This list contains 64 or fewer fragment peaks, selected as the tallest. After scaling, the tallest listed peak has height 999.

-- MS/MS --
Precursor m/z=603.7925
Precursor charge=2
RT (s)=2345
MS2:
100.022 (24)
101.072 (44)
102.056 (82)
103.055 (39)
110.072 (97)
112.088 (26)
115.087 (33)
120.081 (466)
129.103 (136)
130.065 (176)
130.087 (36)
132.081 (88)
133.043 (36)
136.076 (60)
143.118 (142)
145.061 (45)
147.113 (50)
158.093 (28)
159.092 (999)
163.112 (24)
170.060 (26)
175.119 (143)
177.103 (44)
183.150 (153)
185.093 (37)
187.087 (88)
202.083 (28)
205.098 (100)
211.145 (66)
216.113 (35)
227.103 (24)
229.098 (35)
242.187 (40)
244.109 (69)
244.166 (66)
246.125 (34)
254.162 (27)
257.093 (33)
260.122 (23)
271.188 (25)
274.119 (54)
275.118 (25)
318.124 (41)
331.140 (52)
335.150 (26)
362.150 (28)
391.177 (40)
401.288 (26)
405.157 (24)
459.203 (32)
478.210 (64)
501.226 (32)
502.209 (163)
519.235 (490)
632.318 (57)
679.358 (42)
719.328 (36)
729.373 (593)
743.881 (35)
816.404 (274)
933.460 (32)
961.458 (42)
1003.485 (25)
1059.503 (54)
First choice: FGWSPIPSC[Carbamidomethyl]R (firm)
Modifications: carbamidomethylation on C9; Formula: C55H79N15O14S; Calculated monoisotopic mass: 1205.5652 Da; Precursor error: +4.4 ppm; Explained intensity: 71%; Bonds covered: 8 of 9; Protein's organism: Equus caballus; Neutral mass: 1205.570 Da
Annotated peaks: y1 at 175.119; y2 at 335.150; y4 at 519.235; y5 at 632.318; y6 at 729.373; y7 at 816.404; y9 at 1059.503; b2 at 205.098; b3 at 391.177; b4 at 478.210; y1-NH3 at 158.093; y2-NH3 at 318.124; y3-NH3 at 405.157; y4-H2O at 501.226; y4-NH3 at 502.209; b2-H2O at 187.087; a2 at 177.103; PI-CO internal at 183.150; SP internal at 185.093; PI internal at 211.145; GW-CO internal at 216.113; GW internal at 244.109; WS-CO internal at 246.125; WS internal at 274.119; GWS internal at 331.140; immonium R-NH3 at 112.088; immonium F at 120.081; immonium C(cam) at 133.043; immonium W at 159.092

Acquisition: Organism: Equus caballus. Sample conditions: material: synovial fluid; extract: native (no depletion). Digested with trypsin. For these measurements the instrument was Q Exactive.